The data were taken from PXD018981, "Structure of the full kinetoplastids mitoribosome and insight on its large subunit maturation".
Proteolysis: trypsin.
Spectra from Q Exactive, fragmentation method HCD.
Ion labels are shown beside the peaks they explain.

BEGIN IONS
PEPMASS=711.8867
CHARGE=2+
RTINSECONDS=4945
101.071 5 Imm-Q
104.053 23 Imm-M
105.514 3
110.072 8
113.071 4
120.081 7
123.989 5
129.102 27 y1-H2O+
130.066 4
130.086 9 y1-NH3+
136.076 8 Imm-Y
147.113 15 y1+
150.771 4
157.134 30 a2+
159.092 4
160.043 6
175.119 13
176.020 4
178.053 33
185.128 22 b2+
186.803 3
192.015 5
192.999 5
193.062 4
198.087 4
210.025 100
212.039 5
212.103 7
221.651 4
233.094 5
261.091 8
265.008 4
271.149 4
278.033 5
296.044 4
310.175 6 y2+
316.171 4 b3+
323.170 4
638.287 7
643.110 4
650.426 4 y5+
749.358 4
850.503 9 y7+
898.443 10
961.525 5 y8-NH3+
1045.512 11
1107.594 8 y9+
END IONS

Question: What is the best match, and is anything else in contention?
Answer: ALMEQAELKVYK
Certainty: firm

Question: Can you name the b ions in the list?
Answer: b2 and b3.